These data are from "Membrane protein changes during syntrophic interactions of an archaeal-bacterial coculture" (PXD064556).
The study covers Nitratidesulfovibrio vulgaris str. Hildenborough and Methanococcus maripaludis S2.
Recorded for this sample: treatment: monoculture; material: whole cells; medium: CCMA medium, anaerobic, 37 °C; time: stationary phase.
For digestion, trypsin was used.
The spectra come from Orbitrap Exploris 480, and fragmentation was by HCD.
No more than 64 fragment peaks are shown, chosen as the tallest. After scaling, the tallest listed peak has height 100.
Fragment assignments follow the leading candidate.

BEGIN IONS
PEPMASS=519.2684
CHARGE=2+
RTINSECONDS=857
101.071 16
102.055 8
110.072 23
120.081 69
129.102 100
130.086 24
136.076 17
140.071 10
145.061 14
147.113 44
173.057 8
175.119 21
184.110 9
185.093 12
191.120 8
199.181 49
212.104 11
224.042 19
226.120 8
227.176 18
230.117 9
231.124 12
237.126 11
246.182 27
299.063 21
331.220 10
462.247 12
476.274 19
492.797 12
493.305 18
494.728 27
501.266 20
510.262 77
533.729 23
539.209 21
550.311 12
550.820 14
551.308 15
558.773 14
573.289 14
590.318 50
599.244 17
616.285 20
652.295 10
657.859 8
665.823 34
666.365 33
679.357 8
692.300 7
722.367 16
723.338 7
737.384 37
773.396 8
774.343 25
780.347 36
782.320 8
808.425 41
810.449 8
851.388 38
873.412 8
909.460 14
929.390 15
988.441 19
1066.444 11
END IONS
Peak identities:
ion	m/z
a1	101.071
Imm-E	102.055
Imm-F	120.081
y1-H2O	129.102
y1-NH3	130.086
y1	147.113
b2-H2O	212.104
b2	230.117
y2	246.182
y4	476.274
precursor-H2O++	510.262
y5-NH3	573.289
y5	590.318
y6	737.384
b7-H2O	774.343
y7	808.425
b8-H2O	873.412
y8	909.460
Interpretation: QTAFNTEVK
Certainty: 99%
Modifications: none
Elemental formula: C45H72N12O16
Calculated monoisotopic mass: 1036.5189 Da
Matched intensity: 44%
Cleavages seen: 7 of 8
Taxon: Methanococcus maripaludis
Observed mass: 1036.522 Da